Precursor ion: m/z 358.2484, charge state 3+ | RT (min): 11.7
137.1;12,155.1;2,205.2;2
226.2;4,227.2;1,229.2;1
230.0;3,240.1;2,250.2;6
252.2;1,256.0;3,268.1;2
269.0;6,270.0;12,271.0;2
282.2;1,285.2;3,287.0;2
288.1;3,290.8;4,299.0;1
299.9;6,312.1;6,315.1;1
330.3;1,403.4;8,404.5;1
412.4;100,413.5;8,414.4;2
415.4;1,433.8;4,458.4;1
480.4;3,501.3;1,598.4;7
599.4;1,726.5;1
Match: LK[Label:13C(6)15N(2)]PGAPLK[Label:13C(6)15N(2)]PK[Label:13C(6)15N(2)]
Assignment confidence: near certain
Modifications: a heavy SILAC label on K2, a heavy SILAC label on K8 and a heavy SILAC label on K10
Calculated monoisotopic mass: 1071.7230 Da
Precursor error: +0.3 ppm
Intensity explained: 59%
Protein: Filamin-B (FLNB, O75369)
Order not shown by the fragments: P3-A5, P6-K10
Annotation:
137.1 → y1-H2O
250.2 → b2
299.9 → y5++
412.4 → y8++
480.4 → y9++
598.4 → y5
599.4 → y5 isotope

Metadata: The sample derives from Homo sapiens. SILAC-labelled (light/medium/heavy) RPE-1 cells lysed in NP40 buffer; GFP nanotrap immunoisolation; pooled beads eluted in LDS buffer; SDS-PAGE separation; LC-MS/MS on LTQ Orbitrap Velos. Sample details: strain: RPE-1; material: cell lysate; extract: GFP nanotrap immunoprecipitation; silac channels: GFP (light), GFP-SNX3 (medium), GFP-SNX12 (heavy). The protease used was trypsin. Instrument: LTQ Orbitrap Velos (fragmentation by CID). Expect fragment mass errors of up to 0.5 m/z.